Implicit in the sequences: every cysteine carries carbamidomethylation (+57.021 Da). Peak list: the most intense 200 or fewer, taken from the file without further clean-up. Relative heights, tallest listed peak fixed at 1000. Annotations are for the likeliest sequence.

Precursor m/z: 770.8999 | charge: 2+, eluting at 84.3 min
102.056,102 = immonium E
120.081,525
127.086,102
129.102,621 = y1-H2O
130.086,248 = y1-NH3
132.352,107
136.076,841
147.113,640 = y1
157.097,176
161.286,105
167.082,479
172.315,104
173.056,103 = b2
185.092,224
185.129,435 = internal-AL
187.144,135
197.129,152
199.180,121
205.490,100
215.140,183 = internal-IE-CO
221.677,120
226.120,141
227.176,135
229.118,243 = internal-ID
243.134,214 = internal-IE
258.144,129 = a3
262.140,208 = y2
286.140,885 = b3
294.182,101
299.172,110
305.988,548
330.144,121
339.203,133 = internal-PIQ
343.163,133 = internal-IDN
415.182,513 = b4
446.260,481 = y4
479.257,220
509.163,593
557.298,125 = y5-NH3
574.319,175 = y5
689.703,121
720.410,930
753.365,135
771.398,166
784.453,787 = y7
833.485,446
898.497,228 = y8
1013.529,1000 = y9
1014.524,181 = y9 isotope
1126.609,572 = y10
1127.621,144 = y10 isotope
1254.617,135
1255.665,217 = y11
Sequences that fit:
  DGIEIDNPIQALDK (0.99)
Molecular formula: C66H109N17O25; Calculated mass: 1539.7781 Da; Precursor error: +4.7 ppm; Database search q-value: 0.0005; Order not shown by the fragments: D1-G2, P8-I9, A11-L12

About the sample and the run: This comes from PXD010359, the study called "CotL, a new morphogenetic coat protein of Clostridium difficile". Biological source: Clostridioides difficile 630. Sample details: strain: 630; material: spores; extract: total spore proteins, urea 8 M. Protein digestion was performed with trypsin. Tandem mass spectra were obtained on Q Exactive HF by means of HCD fragmentation.